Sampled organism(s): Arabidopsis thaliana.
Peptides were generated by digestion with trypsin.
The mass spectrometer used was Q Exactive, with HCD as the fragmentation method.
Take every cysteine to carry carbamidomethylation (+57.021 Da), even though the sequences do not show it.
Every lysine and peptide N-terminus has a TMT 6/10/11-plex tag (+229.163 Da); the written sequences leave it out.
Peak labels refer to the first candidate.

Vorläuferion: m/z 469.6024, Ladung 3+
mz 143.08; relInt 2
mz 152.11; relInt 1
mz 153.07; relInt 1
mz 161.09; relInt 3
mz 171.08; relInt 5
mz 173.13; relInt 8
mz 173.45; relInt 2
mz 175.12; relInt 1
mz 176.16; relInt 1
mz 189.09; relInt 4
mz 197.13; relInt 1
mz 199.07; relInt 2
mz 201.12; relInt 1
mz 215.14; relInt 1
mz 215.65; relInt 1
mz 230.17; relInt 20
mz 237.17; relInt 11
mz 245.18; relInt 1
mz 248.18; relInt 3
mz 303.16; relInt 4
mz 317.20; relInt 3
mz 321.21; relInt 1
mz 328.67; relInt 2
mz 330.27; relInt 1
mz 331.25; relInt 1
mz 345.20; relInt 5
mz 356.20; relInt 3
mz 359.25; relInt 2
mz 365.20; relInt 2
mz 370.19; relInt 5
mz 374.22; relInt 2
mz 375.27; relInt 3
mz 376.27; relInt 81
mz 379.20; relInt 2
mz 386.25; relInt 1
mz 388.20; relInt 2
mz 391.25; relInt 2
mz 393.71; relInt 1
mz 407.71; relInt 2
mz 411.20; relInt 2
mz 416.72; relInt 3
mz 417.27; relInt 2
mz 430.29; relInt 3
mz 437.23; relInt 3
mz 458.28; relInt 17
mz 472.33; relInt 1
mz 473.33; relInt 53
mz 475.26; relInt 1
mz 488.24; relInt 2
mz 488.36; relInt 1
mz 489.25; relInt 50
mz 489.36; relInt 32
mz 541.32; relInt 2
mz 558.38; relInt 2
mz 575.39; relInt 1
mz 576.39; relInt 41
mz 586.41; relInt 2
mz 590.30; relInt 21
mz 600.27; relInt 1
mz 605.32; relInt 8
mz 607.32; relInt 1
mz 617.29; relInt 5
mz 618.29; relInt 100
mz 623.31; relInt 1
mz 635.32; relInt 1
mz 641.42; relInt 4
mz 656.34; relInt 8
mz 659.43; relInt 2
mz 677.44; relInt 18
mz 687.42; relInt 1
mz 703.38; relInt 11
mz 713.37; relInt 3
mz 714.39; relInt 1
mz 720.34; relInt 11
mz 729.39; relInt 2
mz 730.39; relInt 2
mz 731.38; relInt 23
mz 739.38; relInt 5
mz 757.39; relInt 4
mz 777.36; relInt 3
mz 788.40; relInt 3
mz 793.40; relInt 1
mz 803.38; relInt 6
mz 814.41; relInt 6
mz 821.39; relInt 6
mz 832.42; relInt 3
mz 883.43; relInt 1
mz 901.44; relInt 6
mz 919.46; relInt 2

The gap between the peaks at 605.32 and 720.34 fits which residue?
The match is aspartate (D): gap 115.02, residue mass 115.03.

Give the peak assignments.
y1: 376.27
y2: 473.33
intact tag: 230.17
b2: 458.28
b4: 720.34
y2^2: 237.17
b3: 605.32
b4-CH4SO: 656.34
b5-H2O: 803.38
b5: 821.39
b1: 345.20
b5-CH4SO: 757.39
a2: 430.29
a1: 317.20
b3-CH4SO: 541.32
y1-NH3: 359.25
y3: 586.41
a5: 793.40

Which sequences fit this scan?
DIM(+15.99)DTLPK
Posterior probability: 0.99

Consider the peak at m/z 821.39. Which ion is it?
m/z 821.39 represents b5, namely the first 5 residues (DIMDT), charge 1+.

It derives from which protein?
Omega-6 fatty acid desaturase, chloroplastic (FAD6, P46312), residues 109 to 116.

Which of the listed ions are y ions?
y1, y2 and y3.

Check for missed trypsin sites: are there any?
No.